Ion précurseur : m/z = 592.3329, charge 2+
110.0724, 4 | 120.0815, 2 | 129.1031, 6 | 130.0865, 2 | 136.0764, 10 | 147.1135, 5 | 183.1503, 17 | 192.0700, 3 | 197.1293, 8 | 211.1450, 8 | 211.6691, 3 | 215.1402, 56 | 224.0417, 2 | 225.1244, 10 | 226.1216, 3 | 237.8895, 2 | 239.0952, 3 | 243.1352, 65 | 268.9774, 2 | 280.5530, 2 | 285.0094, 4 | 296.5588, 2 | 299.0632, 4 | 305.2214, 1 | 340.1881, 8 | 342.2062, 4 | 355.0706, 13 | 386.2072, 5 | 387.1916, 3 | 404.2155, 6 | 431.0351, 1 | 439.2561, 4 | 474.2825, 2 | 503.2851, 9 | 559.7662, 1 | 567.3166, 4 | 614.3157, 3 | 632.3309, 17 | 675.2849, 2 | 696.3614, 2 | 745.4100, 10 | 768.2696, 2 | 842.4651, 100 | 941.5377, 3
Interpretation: ELVPIEVQEK
Probability: 99%
Mods: none; Formula: C53H90N12O18; Calculated mass: 1182.6496 Da; Precursor error: +1.4 ppm; Matched intensity: 84%; Backbone bonds with an ion: 7 of 9; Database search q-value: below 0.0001; Protein: UPF0754 membrane protein YheB (yheB, O07543); Position in protein: 148-157; Taxon: Bacillus subtilis; Order not shown by the fragments: E1-L2, Q8-E9
Fragment matches:
* 147.1135 = y1
* 404.2155 = y3
* 503.2851 = y4
* 632.3309 = y5
* 745.4100 = y6
* 842.4651 = y7
* 941.5377 = y8
* 243.1352 = b2
* 342.2062 = b3
* 439.2561 = b4
* 129.1031 = y1-H2O
* 130.0865 = y1-NH3
* 386.2072 = y3-H2O
* 387.1916 = y3-NH3
* 614.3157 = y5-H2O
* 225.1244 = b2-H2O
* 215.1402 = a2
* 183.1503 = PI-CO internal
* 197.1293 = VP internal
* 211.1450 = PI internal
* 340.1881 = PIE internal
* 567.3166 = PIEVQ internal
* 696.3614 = PIEVQE internal

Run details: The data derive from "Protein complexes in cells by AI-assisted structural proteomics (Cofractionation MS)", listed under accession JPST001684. Sample organism: Bacillus subtilis subsp. subtilis str. 168. Sample conditions: strain: 168. Proteins were subjected to digestion with trypsin. Instrument of acquisition: Q Exactive.